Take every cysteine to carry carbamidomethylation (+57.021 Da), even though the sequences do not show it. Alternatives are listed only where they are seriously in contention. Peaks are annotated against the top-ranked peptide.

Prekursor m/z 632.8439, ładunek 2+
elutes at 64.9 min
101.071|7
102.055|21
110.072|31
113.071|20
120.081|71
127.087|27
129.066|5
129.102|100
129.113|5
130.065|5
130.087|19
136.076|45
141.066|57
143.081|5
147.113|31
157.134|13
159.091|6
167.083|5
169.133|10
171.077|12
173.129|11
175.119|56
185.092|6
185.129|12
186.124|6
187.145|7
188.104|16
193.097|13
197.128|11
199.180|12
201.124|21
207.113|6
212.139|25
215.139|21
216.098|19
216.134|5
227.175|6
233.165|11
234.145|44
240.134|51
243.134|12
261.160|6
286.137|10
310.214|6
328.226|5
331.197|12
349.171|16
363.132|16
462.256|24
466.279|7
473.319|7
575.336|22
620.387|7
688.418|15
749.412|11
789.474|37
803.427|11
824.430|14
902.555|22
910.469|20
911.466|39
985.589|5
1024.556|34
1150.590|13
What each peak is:
y1 +K 147.113
y2 +S 234.145
y3 +D 349.171
y4 +L 462.256
y5 +L 575.336
y6 +L 688.418
y7 +T 789.474
y8 +I 902.555
b2 +NT 216.098
b3 +M(ox) 363.132
b7 803.427
y1-H2O 129.102
y1-NH3 130.087
y2-H2O 216.134
y9-CH4SO 985.589
a2 188.104
Sequence: NTM(ox)ITLLLDSK
Probability correct: 99%
Error: -0.9 ppm
Bond coverage: 9 of 10
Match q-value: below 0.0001
Protein match: Ankyrin (DPMN_032706, A0A9D4RKC4)
Location: 257-267
Taxon: Dreissena polymorpha
Measured neutral mass: 1263.673 Da
Residues the ladder does not order: N1-T2

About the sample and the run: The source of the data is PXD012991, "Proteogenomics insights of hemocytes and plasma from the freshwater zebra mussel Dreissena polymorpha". The sample was sourced from Dreissena polymorpha. Protease used: trypsin. The peptides were measured on Q Exactive.